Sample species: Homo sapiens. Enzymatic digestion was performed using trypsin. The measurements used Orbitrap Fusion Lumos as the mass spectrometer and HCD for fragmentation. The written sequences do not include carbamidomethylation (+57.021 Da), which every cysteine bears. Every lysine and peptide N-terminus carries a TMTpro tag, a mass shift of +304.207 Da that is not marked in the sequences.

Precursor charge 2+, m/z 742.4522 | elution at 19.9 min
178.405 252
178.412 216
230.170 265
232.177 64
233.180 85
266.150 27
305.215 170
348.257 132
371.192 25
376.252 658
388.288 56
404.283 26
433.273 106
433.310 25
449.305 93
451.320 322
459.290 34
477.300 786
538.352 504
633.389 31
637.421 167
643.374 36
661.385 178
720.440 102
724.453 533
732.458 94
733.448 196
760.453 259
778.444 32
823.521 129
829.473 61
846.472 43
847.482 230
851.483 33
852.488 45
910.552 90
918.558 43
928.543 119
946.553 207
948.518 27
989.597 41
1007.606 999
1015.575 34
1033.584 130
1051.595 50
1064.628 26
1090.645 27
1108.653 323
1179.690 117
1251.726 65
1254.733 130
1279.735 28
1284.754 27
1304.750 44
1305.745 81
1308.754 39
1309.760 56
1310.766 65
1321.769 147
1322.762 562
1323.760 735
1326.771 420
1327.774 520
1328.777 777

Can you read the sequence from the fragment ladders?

Precursor (2+) at m/z 742.4522: neutral mass 1482.890 Da.

y series, read from the C-terminus, beginning at water plus a proton (19.018):
y1 451.320: +432.302 = K(+304.21)
y2 538.352: +87.032 = S
y3 637.421: +99.069 = V
y4 724.453: +87.032 = S
y5 823.521: +99.068 = V
y6 910.552: +87.031 = S
y7 1007.606: +97.054 = P
y8 1108.653: +101.047 = T
From the final y ion to the full peptide (MH+): 375.24 = A with the terminal +304.21

The b ladder begins at 1.007 (a proton) and is read from the N-terminus:
b1 376.252: +375.245 = A with the terminal +304.21
b2 477.300: +101.048 = T
b4 661.385: +184.085 = tentatively P + S, order unknown
b5 760.453: +99.068 = V
b6 847.482: +87.029 = S
b7 946.553: +99.071 = V
b8 1033.584: +87.031 = S
Spacing between the final b ion and MH+ minus water: 432.30 = K(+304.21)

The peptide in the match is ATPSVSVSK, at 1482.890 Da by calculation.

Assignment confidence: 0.99
Fragment assignments: y1 +K 451.320, y2 +S 538.352, y3 +V 637.421, y4 +S 724.453, y5 +V 823.521, y6 +S 910.552, y7 +P 1007.606, y8 +T 1108.653, b1 +A 376.252, b2 +T 477.300, b4 +PS 661.385, b5 +V 760.453, b6 +S 847.482, b7 +V 946.553, b8 +S 1033.584, y1-H2O 433.310, y7-H2O 989.597, y8-H2O 1090.645, b2-H2O 459.290, b4-H2O 643.374, b6-H2O 829.473, b7-H2O 928.543, b8-H2O 1015.575, a1 348.257, a2 449.305, a4 633.389, a5 732.458, a7 918.558, precursor-H2O++ 733.448, internal-PSVS 371.192, intact tag 305.215